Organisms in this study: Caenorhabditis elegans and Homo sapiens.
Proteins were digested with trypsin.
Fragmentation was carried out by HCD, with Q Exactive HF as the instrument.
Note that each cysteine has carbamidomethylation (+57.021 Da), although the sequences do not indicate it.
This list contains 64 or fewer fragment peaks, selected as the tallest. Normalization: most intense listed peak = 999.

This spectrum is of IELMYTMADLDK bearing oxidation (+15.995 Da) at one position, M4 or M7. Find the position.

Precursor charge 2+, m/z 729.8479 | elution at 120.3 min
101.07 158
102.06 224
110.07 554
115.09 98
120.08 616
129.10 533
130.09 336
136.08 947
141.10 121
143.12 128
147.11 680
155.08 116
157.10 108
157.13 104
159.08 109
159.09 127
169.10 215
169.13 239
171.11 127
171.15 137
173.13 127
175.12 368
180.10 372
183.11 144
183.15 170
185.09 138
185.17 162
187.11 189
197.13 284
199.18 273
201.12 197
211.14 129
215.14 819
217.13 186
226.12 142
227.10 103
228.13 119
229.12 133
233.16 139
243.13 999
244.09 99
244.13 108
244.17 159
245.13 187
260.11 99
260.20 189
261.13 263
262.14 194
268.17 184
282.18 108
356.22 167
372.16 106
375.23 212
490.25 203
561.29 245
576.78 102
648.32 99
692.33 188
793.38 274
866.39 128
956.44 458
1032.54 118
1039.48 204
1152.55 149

The modified site is M4, giving IELM(+15.99)YTMADLDK. The evidence from y6 at 692.33, y7 at 793.38 and y8 at 956.44 fits M4 and not M7.

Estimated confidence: secure, 99%
Fragment matches:
y1 +K 147.11
y2 +D 262.14
y3 +L 375.23
y4 +D 490.25
y5 +A 561.29
y6 +M 692.33
y7 +T 793.38
y8 +Y 956.44
b2 +IE 243.13
b3 +L 356.22
y1-H2O 129.10
y1-NH3 130.09
y9-CH4SO 1039.48
a2 215.14
imm(E) 102.06
imm(Y) 136.08